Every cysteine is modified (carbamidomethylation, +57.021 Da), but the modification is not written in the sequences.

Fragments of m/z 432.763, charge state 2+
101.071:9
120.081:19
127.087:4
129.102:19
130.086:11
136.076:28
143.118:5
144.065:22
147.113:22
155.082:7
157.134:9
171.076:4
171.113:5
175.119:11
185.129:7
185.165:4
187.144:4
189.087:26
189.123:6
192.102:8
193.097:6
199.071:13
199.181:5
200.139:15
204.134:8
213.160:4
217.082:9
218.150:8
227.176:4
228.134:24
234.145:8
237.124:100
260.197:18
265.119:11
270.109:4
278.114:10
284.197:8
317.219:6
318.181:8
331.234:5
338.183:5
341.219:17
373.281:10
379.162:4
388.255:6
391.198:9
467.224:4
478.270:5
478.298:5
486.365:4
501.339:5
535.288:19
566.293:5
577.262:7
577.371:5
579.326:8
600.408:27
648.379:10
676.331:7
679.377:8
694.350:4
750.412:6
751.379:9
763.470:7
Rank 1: TYNIILK (0.65); or TYNLILK (0.35)
Precursor neutral mass: 863.511 Da
What each peak is (top candidate):
  129.102 y1-18
  130.086 y1-17
  136.076 immonium Y
  147.113 y1
  237.124 a2
  260.197 y2
  265.119 b2
  341.219 internal NII
  373.281 y3
  379.162 b3
  391.198 internal YNI
  486.365 y4
  600.408 y5
  763.470 y6

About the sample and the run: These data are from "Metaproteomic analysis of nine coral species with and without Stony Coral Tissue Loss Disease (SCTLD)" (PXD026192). Recorded for this sample: organism: Dichocoenia stokesii; material: coral nubbin (tissue with skeleton). For digestion, trypsin was used. Instrument | Orbitrap Fusion Lumos.